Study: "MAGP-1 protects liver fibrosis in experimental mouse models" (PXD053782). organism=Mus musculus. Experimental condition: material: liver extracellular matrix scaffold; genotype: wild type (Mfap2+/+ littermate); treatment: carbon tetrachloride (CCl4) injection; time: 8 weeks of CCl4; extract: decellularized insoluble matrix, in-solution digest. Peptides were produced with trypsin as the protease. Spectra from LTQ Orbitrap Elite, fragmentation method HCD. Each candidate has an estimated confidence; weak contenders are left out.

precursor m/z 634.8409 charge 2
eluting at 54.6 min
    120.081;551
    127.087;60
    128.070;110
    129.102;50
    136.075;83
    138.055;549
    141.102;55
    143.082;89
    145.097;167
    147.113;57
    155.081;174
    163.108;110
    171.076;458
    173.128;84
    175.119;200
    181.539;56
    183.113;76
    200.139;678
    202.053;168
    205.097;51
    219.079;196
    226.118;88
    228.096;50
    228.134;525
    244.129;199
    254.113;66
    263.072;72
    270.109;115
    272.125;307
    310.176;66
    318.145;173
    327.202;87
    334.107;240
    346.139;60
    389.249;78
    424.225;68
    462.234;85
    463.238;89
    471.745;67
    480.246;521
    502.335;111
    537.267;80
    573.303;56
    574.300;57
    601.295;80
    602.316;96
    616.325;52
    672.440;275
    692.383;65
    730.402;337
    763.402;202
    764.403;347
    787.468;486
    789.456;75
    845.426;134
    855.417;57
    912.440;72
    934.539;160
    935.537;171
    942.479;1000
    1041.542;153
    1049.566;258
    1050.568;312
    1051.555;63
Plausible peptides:
1. NIVPDGAALGWR [probable]
Formula: C57H89N17O16
Cleavages seen: 5 of 11
Neutral mass: 1267.667 Da
Explained peaks: y1 (175.119), a2 (200.139), b2 (228.134), internal PDG (270.109), b3-NH3 (310.176), b3 (327.202), y9^2 (471.745), y7 (730.402), y8 (845.426), y9 (942.479), y10 (1041.542)